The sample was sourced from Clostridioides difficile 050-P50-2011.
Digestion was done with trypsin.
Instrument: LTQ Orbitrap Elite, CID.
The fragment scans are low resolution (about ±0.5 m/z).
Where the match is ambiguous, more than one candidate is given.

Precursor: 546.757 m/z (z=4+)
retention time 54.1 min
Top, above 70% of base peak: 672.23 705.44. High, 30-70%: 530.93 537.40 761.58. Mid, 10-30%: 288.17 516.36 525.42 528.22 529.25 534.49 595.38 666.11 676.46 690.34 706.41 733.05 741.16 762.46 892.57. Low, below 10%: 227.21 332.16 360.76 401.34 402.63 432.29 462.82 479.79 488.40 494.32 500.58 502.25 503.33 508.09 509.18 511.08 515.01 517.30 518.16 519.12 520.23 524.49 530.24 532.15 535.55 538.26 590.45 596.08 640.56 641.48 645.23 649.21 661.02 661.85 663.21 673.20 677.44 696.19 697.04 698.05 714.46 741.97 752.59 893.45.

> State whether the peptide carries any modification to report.
Yes, the peptide bears oxidation on M6 and oxidation on M15.

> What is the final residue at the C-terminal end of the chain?
Arginine, written R.

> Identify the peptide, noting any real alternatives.
AVDHEM(+15.99)EGTHVEIGM(+15.99)DLLR (prob. 99%)

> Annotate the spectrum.
y2 288.17 | y3 401.34 | y4 516.36 | y5 663.21 | y9++ 530.93 | y17+++ 672.23 | y18+++ 705.44 | b12++ 676.46 | b13++ 733.05 | b14++ 761.58 | b16++ 892.57 | b16+++ 595.38 | y11-H2O++ 641.48 | b14-H2O++ 752.59 | y4 isotope 517.30

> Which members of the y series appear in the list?
y2, y3, y4, y5, y9, y17 and y18.

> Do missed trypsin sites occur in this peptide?
No missed sites.

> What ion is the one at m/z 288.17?
The annotation at m/z 288.17 is y2, which stands for the last 2 residues (LR), charge 1+.